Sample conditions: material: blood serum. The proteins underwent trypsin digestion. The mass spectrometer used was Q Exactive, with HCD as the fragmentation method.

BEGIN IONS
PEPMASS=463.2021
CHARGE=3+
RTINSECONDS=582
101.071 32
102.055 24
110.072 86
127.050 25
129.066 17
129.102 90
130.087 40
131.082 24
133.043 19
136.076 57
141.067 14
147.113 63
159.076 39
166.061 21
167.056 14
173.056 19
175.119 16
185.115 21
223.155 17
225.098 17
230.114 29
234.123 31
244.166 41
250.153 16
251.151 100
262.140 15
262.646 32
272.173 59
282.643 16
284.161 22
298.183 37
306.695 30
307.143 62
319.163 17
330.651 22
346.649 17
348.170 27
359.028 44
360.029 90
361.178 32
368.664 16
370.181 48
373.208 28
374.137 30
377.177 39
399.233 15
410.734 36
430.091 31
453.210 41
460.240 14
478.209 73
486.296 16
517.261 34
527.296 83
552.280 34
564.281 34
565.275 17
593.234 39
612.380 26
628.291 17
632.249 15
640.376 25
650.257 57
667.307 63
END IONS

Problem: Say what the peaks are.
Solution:
147.113: y1 +K
307.143: y2 +C[Carbamidomethyl]
478.209: y4 +GN
593.234: y5 +D
650.257: y6 +G
251.151: b2 +LH
453.210: b4 +SD
552.280: b5 +V
667.307: b6 +D
129.102: y1-H2O
130.087: y1-NH3
632.249: y6-H2O
223.155: a2
110.072: imm H
133.043: imm C(cam)

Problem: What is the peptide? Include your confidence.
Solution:
* LHSDVDAGDGNC[Carbamidomethyl]K (0.99)

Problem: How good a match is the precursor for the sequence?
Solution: The calculated m/z equals 463.2017; accordingly, the error equals +0.8 ppm.